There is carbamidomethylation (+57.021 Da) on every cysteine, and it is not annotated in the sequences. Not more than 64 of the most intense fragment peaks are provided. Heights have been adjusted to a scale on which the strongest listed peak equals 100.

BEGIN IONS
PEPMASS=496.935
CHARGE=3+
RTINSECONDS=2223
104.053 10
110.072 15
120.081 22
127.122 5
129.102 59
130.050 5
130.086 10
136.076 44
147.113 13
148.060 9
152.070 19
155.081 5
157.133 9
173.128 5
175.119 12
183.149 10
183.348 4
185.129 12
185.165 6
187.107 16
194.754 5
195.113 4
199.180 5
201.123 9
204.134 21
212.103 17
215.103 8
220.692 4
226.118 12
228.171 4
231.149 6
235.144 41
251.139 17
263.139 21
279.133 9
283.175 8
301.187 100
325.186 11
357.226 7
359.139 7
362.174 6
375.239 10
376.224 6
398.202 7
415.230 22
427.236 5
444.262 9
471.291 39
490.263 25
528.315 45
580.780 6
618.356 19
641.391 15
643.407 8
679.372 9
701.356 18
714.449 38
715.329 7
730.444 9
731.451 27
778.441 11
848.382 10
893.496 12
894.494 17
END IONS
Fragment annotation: 147.113 y1 +K | 204.134 y2 +G | 301.187 y3 +P | 415.230 y4 +N | 528.315 y5 +L | 641.391 y6 +I | 228.171 b2 +KV | 375.239 b3 +F | 490.263 b4 +D | 701.356 b6 +PN | 129.102 y1-H2O | 130.086 y1-NH3 | 187.107 y2-NH3 | 283.175 y3-H2O | 398.202 y4-NH3 | 357.226 b3-H2O | 325.186 int LNP | 359.139 int PNM[+15.9949] | 362.174 int VFD | 104.053 immonium M | 120.081 immonium F
Ranked matches: {"KVFDPNM[+15.9949]ILNPGK": "99%"}
PTMs: oxidation on M7
Calculated mass: 1487.7806 Da
Bond coverage: 10 of 12
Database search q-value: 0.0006
Order taken from the database: K1-V2, P5-N6

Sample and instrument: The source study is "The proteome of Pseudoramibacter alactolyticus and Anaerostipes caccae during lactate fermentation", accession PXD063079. Species listed for the study: Anaerostipes caccae and Pseudoramibacter alactolyticus. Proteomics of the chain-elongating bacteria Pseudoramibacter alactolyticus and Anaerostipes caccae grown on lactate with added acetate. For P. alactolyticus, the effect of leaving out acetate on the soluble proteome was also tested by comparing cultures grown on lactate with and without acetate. Conditions of this sample: material: cells; time: mid-exponential phase. The sample was digested using trypsin. Peptides were fragmented with HCD and the spectra were recorded on Q Exactive.